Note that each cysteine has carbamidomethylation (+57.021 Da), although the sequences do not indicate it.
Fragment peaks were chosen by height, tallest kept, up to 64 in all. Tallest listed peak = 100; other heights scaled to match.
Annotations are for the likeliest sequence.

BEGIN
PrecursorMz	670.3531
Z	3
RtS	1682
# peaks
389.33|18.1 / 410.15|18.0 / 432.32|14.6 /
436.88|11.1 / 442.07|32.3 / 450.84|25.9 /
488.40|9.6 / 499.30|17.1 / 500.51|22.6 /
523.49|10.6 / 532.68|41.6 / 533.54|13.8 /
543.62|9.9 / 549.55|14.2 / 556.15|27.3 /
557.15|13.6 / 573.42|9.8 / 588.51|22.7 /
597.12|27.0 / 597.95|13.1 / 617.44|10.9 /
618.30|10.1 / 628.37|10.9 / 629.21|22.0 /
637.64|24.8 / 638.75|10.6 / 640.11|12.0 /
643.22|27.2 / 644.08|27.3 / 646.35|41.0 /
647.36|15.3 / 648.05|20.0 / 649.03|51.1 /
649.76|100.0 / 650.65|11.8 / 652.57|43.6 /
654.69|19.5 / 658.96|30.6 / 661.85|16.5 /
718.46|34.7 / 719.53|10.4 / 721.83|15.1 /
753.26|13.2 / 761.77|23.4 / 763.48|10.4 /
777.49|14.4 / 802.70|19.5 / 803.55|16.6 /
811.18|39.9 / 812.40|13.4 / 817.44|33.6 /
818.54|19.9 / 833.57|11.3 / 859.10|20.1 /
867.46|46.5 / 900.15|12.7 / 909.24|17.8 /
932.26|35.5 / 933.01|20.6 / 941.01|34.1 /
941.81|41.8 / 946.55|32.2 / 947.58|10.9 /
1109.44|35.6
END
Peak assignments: {"389.33": "y(3)", "488.40": "y(4)", "617.44": "y(5)", "718.46": "y(6)", "817.44": "y(7)", "946.55": "y(8)", "1109.44": "y(9)", "661.85": "y(11)^2", "941.01": "y(16)^2", "432.32": "b(3)", "450.84": "b(8)^2", "532.68": "b(9)^2", "597.12": "b(10)^2", "646.35": "b(11)^2", "761.77": "b(13)^2", "811.18": "b(14)^2", "932.26": "b(16)^2", "867.46": "y(15)^2 or b(15)^2", "719.53": "y(6) isotope", "818.54": "y(7) isotope", "947.58": "y(8) isotope"}
Putative peptide: KM(+15.99)RPGTNVYEVTEVIEK
Confidence: secure, 98%
Mass error: +3.8 ppm; Share of listed intensity explained: 38%; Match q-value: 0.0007; Protein match: Aminopeptidase, putative (Tb10.61.1870, Q387N9); Position in protein: 173-189; Organism: Trypanosoma brucei; Measured neutral mass: 2008.037 Da

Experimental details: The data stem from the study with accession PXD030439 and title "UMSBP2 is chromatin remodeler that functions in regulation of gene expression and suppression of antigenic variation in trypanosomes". Sampled organism(s): Trypanosoma brucei. The study examines whether the Trypanosoma brucei zinc-finger protein UMSBP2 acts as a chromatin remodeler. Proteins binding UMSBP2 were captured from cell lysate on an affinity column carrying UMSBP2, eluted with high salt, separated by SDS-PAGE, and gel bands were identified by LC-MS/MS. Cell lysate passed over TbUMSBP2 affinity column; high-salt eluates separated by SDS-PAGE, bands excised and trypsin-digested; peptides analysed by LC-MS/MS on LTQ Orbitrap. The sample: material: cell lysate; treatment: affinity pull-down with TbUMSBP2 bait; extract: high-salt eluate, SDS-PAGE gel band, tryptic digest. The proteins had been digested by trypsin. Setup: LTQ Orbitrap, CID. Fragment masses are of low resolution, good to about 0.5 m/z.